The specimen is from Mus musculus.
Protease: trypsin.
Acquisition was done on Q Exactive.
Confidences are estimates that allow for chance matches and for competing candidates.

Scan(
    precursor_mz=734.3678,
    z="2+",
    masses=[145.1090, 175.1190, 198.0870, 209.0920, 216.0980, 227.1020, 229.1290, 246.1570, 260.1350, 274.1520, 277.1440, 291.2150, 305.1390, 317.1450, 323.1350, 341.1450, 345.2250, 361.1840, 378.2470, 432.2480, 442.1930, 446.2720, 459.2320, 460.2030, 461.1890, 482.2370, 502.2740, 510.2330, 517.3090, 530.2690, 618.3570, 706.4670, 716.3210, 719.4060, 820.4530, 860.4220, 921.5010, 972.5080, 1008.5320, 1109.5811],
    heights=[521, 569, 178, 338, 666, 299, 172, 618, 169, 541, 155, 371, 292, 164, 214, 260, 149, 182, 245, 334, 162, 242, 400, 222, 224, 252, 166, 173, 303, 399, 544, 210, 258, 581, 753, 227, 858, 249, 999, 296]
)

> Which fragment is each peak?
175.1190 -> y1; 246.1570 -> y2; 345.2250 -> y3; 446.2720 -> y4; 517.3090 -> y5; 618.3570 -> y6; 719.4060 -> y7; 820.4530 -> y8; 921.5010 -> y9; 1008.5320 -> y10; 1109.5811 -> y11; 460.2030 -> b4; 229.1290 -> y2-NH3; 227.1020 -> b2-H2O; 341.1450 -> b3-H2O; 442.1930 -> b4-H2O; 198.0870 -> internal-TN-H2O; 216.0980 -> internal-TN; 317.1450 -> internal-TNT

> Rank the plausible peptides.
(+42.01)-TTNTSTTTTATVAR, probability 0.99

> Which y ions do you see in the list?
y1, y2, y3, y4, y5, y6, y7, y8, y9, y10 and y11.

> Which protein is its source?
FUN14 domain containing 2B (Fundc2b, Q9D9Q3), residues 2 to 15; the same sequence is also encoded elsewhere (other genes: 1).

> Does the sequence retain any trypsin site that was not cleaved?
Zero.